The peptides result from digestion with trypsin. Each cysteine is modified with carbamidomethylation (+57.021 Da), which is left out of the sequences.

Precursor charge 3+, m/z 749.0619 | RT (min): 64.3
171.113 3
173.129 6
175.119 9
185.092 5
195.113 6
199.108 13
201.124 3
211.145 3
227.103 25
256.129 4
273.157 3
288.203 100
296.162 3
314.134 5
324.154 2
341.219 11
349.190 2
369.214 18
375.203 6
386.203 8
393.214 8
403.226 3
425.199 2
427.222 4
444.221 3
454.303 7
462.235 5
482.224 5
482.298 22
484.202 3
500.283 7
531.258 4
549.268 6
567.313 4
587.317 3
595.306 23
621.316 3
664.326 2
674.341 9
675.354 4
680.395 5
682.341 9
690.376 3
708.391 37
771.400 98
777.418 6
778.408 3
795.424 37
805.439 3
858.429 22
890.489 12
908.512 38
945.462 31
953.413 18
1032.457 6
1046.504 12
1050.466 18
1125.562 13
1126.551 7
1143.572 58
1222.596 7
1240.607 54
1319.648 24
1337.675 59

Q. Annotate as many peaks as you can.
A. 175.119: y1 | 288.203: y2 | 403.226: y3 | 500.283: y4 | 587.317: y5 | 674.341: y6 | 771.400: y7 | 386.203: y7^2+ | 858.429: y8 | 945.462: y9 | 1046.504: y10 | 1143.572: y11 | 1240.607: y12 | 1337.675: y13 | 201.124: b2 | 427.222: b4 | 682.341: b7 | 795.424: b8 | 908.512: b9 | 1125.562: y11-18 | 1126.551: y11-17 | 1222.596: y12-18 | 1319.648: y13-18 | 664.326: b7-18 | 777.418: b8-18 | 890.489: b9-18 | 173.129: a2 | 171.113: int(GI) | 185.092: int(SP) | 195.113: int(PP) | 199.108: int(PT) | 211.145: int(LP) | 227.103: int(PE) | 256.129: int(PTG) | 296.162: int(PPT) | 314.134: int(SPE) | 324.154: int(PEP) | 369.214: int(PTGI) | 393.214: int(PPPT) | 482.224: int(PEPTG) | 482.298: int(PTGIL) | 484.202: int(PSSPD) | 595.306: int(PEPTGI)

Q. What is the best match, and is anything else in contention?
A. LSPEPTGILPPPTSSPSSPDIR (near certain)

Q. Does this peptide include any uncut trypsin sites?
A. No.

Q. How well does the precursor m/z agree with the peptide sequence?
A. Using the theoretical m/z of 749.0619, one obtains an error of 0.0 ppm.

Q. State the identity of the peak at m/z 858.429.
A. Identity of m/z 858.429: y8 - the last 8 residues (SPSSPDIR), charge 1+.

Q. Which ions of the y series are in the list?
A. y1, y2, y3, y4, y5, y6, y7, y8, y9, y10, y11, y12 and y13.